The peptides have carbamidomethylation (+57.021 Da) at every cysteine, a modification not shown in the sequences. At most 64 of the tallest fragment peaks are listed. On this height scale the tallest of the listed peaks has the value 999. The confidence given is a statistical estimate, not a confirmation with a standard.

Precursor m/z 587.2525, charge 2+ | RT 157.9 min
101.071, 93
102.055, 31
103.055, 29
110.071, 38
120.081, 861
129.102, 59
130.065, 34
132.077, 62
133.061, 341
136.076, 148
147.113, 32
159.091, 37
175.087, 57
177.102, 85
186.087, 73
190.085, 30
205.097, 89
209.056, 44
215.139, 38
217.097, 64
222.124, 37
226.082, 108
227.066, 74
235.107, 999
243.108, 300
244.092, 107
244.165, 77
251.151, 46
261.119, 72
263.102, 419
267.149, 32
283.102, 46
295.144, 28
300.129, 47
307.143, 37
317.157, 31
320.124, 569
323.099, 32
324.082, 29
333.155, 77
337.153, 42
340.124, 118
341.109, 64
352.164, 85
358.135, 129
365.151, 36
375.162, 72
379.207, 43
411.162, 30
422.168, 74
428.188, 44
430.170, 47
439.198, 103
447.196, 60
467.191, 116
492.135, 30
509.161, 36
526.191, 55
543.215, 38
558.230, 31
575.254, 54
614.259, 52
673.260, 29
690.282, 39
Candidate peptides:
1. DFGFFGQNQN (confidence 99%)
PTMs: none | Error: +1.5 ppm | Protein: DnaJ homolog subfamily B member 9 (DNAJB9, Q9UBS3) | Position in protein: 121-130 | Observed mass: 1172.490 Da | Peptide ends: one end was not made by the enzyme | Residues the ladder does not order: D1-F2, G6-Q7
Peaks accounted for: 101.071: Q immonium; 120.081: F immonium; 133.061: y(1); 177.102: int(FG-CO); 186.087: int(GQ); 205.097: int(FG); 235.107: a(2); 243.108: y(2)-H2O; 244.092: y(2)-NH3; 261.119: y(2); 263.102: b(2); 267.149: int(FF-CO); 295.144: int(FF); 300.129: int(GQN); 320.124: b(3); 333.155: int(FGQ); 352.164: int(FGF); 358.135: y(3)-NH3; 375.162: y(3); 428.188: int(GQNQ); 439.198: a(4); 447.196: int(FGQN); 467.191: b(4); 543.215: y(5)-NH3; 614.259: b(5); 690.282: y(6)-NH3

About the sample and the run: The material is from Homo sapiens. Sample conditions: material: tumor tissue; clinical group: adamantinomatous craniopharyngioma. Proteolysis: trypsin. Acquisition: HCD on Q Exactive Plus.